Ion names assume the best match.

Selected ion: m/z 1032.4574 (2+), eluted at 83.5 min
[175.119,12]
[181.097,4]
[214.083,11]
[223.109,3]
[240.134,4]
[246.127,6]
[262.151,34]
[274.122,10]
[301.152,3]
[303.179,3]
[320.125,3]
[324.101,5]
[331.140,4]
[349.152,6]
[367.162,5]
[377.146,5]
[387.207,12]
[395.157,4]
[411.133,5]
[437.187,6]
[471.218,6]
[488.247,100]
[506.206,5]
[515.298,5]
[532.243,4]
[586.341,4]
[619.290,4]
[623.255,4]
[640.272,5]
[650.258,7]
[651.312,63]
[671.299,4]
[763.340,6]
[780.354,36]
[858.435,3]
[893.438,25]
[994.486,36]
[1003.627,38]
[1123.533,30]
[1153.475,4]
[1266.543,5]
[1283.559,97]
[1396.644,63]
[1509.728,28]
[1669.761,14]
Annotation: y1 +R (175.119); y2 +S (262.151); y4 +PE (488.247); y5 +Y (651.312); y6 +E (780.354); y7 +I (893.438); y8 +T (994.486); y9 +E (1123.533); y10 +C(+57.02) (1283.559); y11 +L (1396.644); y12 +L (1509.728); y13 +C(+57.02) (1669.761); b4 (395.157); y4-NH3 (471.218); b3-H2O (214.083); b4-H2O (377.146); b6-H2O (650.258); b7-H2O (763.340); b10-H2O (1153.475); b11-H2O (1266.543); a4 (367.162); internal-C(+57.02)L-CO (246.127); internal-C(+57.02)L (274.122); internal-YC(+57.02) (324.101); internal-C(+57.02)LL (387.207); internal-SYC(+57.02) (411.133); internal-YC(+57.02)L (437.187)
Potential peptides:
#1 GSSYC(+57.02)LLC(+57.02)ETIEYPESR [99%]
Modified residues: carbamidomethylation on C5 and carbamidomethylation on C8
Formula: C87H134N22O32S2
Precursor error: +1.3 ppm
Matched intensity: 86%
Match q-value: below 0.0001
Protein: Extracellular solute-binding protein, family 5 (Pden_1807, A1B310)
Precursor neutral mass: 2062.900 Da
Order not shown by the fragments: G1-Y4, P14-E15

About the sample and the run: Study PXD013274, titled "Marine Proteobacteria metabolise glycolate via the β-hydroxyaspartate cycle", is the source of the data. Derived from Paracoccus denitrificans PD1222. The sample: strain: PD1222; material: cells; time: mid-exponential phase; extract: SDS lysate, tryptic peptides (SP3). Peptides were generated by digestion with trypsin. The mass spectrometer was Q Exactive.